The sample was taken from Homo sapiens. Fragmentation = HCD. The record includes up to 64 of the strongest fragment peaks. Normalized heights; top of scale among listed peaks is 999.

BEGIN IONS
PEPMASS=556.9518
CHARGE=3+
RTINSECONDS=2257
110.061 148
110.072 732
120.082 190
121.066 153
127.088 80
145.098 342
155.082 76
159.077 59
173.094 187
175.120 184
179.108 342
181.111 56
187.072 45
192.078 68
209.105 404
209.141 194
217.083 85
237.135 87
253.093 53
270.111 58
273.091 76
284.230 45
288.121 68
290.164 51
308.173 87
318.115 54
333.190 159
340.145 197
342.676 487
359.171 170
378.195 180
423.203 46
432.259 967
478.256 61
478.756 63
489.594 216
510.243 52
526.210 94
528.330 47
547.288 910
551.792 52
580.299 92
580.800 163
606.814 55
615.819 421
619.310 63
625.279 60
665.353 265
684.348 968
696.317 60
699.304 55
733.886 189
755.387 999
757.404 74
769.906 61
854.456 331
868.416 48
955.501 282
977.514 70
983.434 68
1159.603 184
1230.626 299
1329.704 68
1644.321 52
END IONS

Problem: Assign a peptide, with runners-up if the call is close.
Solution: MAHVAGFTVAHDVSAR
Estimated probability: 0.99

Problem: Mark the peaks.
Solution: 110.072 [imm(H)]; 120.082 [imm(F)]; 159.077 [internal SA]; 175.120 [y1]; 181.111 [internal AH-28]; 209.105 [internal AH]; 209.141 [internal HV-28]; 237.135 [internal HV]; 253.093 [internal HD]; 308.173 [internal AHV]; 333.190 [y3]; 340.145 [b3]; 342.676 [y6(2+)]; 378.195 [y7(2+)]; 423.203 [internal VAHD]; 432.259 [y4]; 478.256 [y9(2+)]; 478.756 [y9(2+)+i]; 489.594 [y14(3+)]; 547.288 [y5]; 551.792 [y10(2+)]; 580.299 [y11(2+)]; 606.814 [y12-18(2+)]; 615.819 [y12(2+)]; 665.353 [y13(2+)]; 684.348 [y6]; 733.886 [y14(2+)]; 755.387 [y7]; 854.456 [y8]; 955.501 [y9]; 1159.603 [y11]; 1230.626 [y12]; 1329.704 [y13]